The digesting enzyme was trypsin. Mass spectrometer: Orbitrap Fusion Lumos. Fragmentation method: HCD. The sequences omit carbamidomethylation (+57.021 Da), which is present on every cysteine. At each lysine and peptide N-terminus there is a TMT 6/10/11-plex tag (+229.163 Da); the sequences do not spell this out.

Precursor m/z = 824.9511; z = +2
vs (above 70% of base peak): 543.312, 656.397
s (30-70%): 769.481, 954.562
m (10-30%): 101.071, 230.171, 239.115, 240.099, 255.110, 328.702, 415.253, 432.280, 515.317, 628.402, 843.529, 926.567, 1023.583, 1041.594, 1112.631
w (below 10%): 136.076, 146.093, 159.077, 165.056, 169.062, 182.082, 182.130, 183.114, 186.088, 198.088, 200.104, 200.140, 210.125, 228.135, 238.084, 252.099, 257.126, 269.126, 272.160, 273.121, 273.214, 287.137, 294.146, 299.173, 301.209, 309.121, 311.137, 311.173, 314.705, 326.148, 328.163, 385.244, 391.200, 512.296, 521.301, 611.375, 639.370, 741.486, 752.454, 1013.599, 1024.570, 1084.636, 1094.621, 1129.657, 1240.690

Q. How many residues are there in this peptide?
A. It contains 13 residues.

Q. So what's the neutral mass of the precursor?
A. Subtract 1.00728 from the m/z and multiply the result by 2: 1647.888 Da.

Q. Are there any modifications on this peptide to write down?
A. None.

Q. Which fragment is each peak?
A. y1 +Y = 182.082, b1 +A = 301.209, b2 +N = 415.253, b3 +Q = 543.312, b4 +I = 656.397, b5 +L = 769.481, b7 +GQ = 954.562, b8 +S = 1041.594, b9 +A = 1112.631, b10 +Q = 1240.690, y3-H2O = 391.200, b4-NH3 = 639.370, b5-NH3 = 752.454, b8-H2O = 1023.583, b8-NH3 = 1024.570, b9-H2O = 1094.621, a1 = 273.214, a3 = 515.317, a4 = 628.402, a5 = 741.486, a7 = 926.567, a8 = 1013.599, a9 = 1084.636, int SA = 159.077, int GQ = 186.088, int AQ = 200.104, int QV-CO = 200.140, int QV = 228.135, int GQS-H2O = 255.110, int QQ = 257.126, int QSA-H2O = 269.126, int GQS = 273.121, int QSA = 287.137, int LGQ = 299.173, int AQQ = 328.163, Q immonium = 101.071, Y immonium = 136.076, whole tag = 230.171

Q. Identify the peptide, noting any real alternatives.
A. ANQILGQSAQQVY, 99%

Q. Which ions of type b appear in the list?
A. b1, b2, b3, b4, b5, b7, b8, b9 and b10.